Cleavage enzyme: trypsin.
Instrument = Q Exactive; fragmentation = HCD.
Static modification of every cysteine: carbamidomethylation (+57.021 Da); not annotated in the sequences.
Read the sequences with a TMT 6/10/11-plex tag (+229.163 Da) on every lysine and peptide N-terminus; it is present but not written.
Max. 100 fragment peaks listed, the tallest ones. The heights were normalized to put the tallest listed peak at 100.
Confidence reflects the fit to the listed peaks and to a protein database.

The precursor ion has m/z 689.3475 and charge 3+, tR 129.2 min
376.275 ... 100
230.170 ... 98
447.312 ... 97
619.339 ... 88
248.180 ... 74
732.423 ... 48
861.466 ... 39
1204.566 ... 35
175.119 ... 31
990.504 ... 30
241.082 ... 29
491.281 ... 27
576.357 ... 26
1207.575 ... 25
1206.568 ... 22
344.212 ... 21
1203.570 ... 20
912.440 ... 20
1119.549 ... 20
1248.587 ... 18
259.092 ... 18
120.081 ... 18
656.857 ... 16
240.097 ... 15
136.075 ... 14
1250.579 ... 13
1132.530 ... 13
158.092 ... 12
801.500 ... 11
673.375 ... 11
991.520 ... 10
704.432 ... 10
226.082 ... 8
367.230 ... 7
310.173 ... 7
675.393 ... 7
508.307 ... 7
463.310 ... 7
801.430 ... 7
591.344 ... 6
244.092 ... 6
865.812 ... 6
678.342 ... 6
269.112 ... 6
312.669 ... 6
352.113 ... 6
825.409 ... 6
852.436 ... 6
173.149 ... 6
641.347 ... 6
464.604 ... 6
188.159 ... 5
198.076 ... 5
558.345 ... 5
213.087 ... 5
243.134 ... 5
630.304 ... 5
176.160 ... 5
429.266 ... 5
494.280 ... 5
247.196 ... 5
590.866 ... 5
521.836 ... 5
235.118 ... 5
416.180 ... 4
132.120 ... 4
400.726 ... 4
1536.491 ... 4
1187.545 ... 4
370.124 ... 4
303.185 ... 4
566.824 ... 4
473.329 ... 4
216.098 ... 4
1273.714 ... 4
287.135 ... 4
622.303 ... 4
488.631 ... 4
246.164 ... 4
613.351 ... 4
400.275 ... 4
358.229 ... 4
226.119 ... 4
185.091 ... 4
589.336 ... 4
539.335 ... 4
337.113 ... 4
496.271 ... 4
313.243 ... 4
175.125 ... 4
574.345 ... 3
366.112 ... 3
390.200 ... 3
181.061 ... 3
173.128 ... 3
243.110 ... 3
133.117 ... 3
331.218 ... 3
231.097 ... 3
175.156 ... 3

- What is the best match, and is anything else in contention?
  NFQLEEEEQNEAK
Estimated probability: 0.90
Other candidates: none found

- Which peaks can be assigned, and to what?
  [(120.081, "F immonium"), (216.098, "int NE-CO"), (226.082, "int NE-H2O"), (230.170, "intact tag"), (231.097, "int EE-CO"), (241.082, "int EE-H2O"), (243.110, "int QN"), (243.134, "int LE"), (244.092, "int NE"), (259.092, "int EE"), (344.212, "b1"), (376.275, "y1"), (400.726, "y5-H2O++"), (447.312, "y2"), (491.281, "b2"), (558.345, "y3-H2O"), (576.357, "y3"), (591.344, "a3"), (619.339, "b3"), (673.375, "y4-NH3"), (704.432, "a4"), (732.423, "b4"), (801.430, "y5-NH3"), (861.466, "b5"), (990.504, "b6"), (1119.549, "b7"), (1248.587, "b8")]

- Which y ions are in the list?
  y1, y2 and y3.

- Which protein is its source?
  NEDD8 ultimate buster 1 (NUB1, Q9Y5A7), residues 168 to 180.

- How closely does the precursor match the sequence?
  Computed m/z 689.3529, giving -7.9 ppm error.

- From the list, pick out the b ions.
  b1, b2, b3, b4, b5, b6, b7 and b8.